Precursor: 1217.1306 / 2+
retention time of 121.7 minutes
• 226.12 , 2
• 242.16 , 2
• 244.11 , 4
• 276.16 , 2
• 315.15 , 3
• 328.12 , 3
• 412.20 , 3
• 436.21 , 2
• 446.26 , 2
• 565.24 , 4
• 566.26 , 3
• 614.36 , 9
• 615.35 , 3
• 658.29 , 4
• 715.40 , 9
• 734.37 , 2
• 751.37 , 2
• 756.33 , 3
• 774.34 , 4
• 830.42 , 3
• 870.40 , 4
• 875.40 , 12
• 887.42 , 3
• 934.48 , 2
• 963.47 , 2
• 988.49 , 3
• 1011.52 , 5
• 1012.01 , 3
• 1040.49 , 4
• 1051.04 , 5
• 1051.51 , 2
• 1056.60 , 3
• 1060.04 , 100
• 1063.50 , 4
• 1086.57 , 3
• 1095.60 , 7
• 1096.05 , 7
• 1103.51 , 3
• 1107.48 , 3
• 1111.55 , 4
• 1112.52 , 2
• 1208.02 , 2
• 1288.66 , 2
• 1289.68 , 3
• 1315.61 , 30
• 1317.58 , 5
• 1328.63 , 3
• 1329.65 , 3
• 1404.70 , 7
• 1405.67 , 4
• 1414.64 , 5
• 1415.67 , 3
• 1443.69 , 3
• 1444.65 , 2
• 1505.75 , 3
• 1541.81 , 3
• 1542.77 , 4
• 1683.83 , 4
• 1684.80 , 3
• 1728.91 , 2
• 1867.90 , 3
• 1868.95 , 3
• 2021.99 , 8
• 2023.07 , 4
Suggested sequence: GWAPPGPSPSSGALDLLDTPAGLEK
Probability correct: 0.90
Lower-ranked matches: none
Chemical formula: C109H169N27O36
Calculated monoisotopic mass: 2432.2224 Da
Error: +10.0 ppm
Share of listed intensity explained: 42%
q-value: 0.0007
Observed mass: 2432.247 Da
Stretches of unproven order: G1-W2, P5-G6, P7-D15, P20-A21, G22-L23, E24-K25
Assignments:
• 226.12 , 2 [?]
• 242.16 , 2 [?]
• 244.11 , 4 [b2]
• 276.16 , 2 [y2]
• 315.15 , 3 [b3]
• 328.12 , 3 [?]
• 412.20 , 3 [b4]
• 436.21 , 2 [?]
• 446.26 , 2 [y4]
• 565.24 , 4 [?]
• 566.26 , 3 [?]
• 614.36 , 9 [y6]
• 615.35 , 3 [?]
• 658.29 , 4 [?]
• 715.40 , 9 [y7]
• 734.37 , 2 [?]
• 751.37 , 2 [?]
• 756.33 , 3 [?]
• 774.34 , 4 [?]
• 830.42 , 3 [y8]
• 870.40 , 4 [?]
• 875.40 , 12 [?]
• 887.42 , 3 [?]
• 934.48 , 2 [y19++]
• 963.47 , 2 [?]
• 988.49 , 3 [?]
• 1011.52 , 5 [y21++]
• 1012.01 , 3 [?]
• 1040.49 , 4 [?]
• 1051.04 , 5 [y22-H2O++]
• 1051.51 , 2 [?]
• 1056.60 , 3 [y10]
• 1060.04 , 100 [y22++]
• 1063.50 , 4 [?]
• 1086.57 , 3 [y23-H2O++]
• 1095.60 , 7 [?]
• 1096.05 , 7 [?]
• 1103.51 , 3 [?]
• 1107.48 , 3 [?]
• 1111.55 , 4 [?]
• 1112.52 , 2 [?]
• 1208.02 , 2 [?]
• 1288.66 , 2 [?]
• 1289.68 , 3 [?]
• 1315.61 , 30 [?]
• 1317.58 , 5 [?]
• 1328.63 , 3 [?]
• 1329.65 , 3 [?]
• 1404.70 , 7 [?]
• 1405.67 , 4 [?]
• 1414.64 , 5 [?]
• 1415.67 , 3 [?]
• 1443.69 , 3 [?]
• 1444.65 , 2 [?]
• 1505.75 , 3 [?]
• 1541.81 , 3 [?]
• 1542.77 , 4 [?]
• 1683.83 , 4 [?]
• 1684.80 , 3 [?]
• 1728.91 , 2 [?]
• 1867.90 , 3 [?]
• 1868.95 , 3 [?]
• 2021.99 , 8 [?]
• 2023.07 , 4 [?]

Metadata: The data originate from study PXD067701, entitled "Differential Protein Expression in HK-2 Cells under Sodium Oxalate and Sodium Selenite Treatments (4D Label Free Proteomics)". The analysed material came from Homo sapiens. Experimental condition: strain: HK-2; material: cells. The sample was digested using trypsin. Precursors were fragmented using HCD; instrument: Q Exactive.